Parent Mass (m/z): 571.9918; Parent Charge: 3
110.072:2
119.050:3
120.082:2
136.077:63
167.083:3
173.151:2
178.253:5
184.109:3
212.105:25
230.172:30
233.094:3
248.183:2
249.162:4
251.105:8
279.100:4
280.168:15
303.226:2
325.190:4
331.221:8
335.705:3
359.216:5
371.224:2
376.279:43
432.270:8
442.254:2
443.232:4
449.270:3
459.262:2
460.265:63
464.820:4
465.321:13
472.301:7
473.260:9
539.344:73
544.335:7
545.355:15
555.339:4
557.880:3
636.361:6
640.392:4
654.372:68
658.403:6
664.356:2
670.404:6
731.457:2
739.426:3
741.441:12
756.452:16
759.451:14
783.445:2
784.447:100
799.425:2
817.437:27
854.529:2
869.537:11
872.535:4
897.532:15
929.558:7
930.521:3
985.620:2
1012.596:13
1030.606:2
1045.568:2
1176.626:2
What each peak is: y1+ at 376.279, y2+ at 539.344, y3+ at 654.372, y4+ at 817.437, y5+ at 930.521, b1+ at 331.221, b2+ at 460.265, b4+ at 670.404, b5+ at 784.447, b6+ at 897.532, y3-H2O+ at 636.361, y4-H2O+ at 799.425, b2-H2O+ at 442.254, b3-H2O+ at 555.339, a1+ at 303.226, a2+ at 432.270, a3+ at 545.355, a5+ at 756.452, a6+ at 869.537, int PN-CO at 184.109, int PN at 212.105, int YD-CO at 251.105, int YD at 279.100, int LPN at 325.190, imm Y at 136.077, intact tag at 230.172
First choice: [TMT6plex]-TELPNLYDYK[TMT6plex] (confident)
Calculated monoisotopic mass: 1712.9391 Da; Order taken from the database: L3-P4

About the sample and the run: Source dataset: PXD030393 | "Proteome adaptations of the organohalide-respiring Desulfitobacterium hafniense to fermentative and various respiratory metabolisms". Material from Desulfitobacterium hafniense DCB-2 was analysed. Experimental condition: strain: DCB-2; material: cells; extract: OFF-Gel peptide fraction; fraction: 02. The sample was digested using trypsin. Instrument = Orbitrap Fusion Lumos; fragmentation = HCD.